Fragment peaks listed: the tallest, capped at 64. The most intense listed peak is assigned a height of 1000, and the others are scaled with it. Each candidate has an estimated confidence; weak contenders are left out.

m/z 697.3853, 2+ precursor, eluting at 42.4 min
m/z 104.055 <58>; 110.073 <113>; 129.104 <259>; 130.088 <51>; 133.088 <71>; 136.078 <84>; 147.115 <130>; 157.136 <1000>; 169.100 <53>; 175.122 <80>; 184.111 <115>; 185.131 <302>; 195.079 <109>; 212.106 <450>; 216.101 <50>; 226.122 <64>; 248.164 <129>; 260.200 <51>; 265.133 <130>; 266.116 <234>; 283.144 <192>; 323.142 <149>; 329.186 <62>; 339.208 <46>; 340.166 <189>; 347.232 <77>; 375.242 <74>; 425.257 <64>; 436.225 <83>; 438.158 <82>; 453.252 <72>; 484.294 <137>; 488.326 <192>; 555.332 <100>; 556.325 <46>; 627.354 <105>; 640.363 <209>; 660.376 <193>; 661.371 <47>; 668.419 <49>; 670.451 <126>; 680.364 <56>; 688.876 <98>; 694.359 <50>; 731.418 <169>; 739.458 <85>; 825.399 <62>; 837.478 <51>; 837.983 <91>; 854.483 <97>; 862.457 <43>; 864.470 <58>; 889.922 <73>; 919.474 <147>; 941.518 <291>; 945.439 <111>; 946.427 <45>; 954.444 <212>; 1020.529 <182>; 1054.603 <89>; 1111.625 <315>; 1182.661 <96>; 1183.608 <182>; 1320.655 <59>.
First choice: NPAGLSDALAHVTK
Match confidence: 0.99
Modifications: none; Elemental formula: C60H100N18O20; Calculated monoisotopic mass: 1392.7361 Da; Precursor mass error: +14.3 ppm; Matched intensity: 51%; Protein match: Alanine--tRNA ligase (alaS, A0A7Z8CXM3); Position in protein: 863-876
Assignments:
110.073 → imm. H
129.104 → y1-H2O
130.088 → y1-NH3
147.115 → y1
169.100 → internal-PA
184.111 → a2
195.079 → b2-NH3
212.106 → b2
226.122 → internal-PAG
248.164 → y2
265.133 → b3-H2O
266.116 → b3-NH3
283.144 → b3
323.142 → b4-NH3
329.186 → internal-AGLS
339.208 → internal-PAGL
340.166 → b4
347.232 → y3
425.257 → a5
436.225 → b5-NH3
453.252 → b5
484.294 → y4
555.332 → y5
640.363 → y13++
668.419 → y6
688.876 → parent-NH3++
739.458 → y7
854.483 → y8
941.518 → y9
1054.603 → y10
1111.625 → y11
1182.661 → y12
Another precursor seems to contribute: AIEENQSHYTGMAGDLSLR, charge 3, m/z 698.01; its peaks: y1 175.122, b2 185.131, y3 375.242, y4 488.326, y6 660.376, y7 731.418, y8 862.457, y9 919.474, y10 1020.529, y12 1320.655

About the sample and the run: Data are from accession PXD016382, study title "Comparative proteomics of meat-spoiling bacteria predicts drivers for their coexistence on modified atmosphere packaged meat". Recorded for this sample: material: bacterial cells; medium: meat simulation medium; time: exponential growth phase. The protease here was trypsin. Acquisition: HCD on Q Exactive HF-X.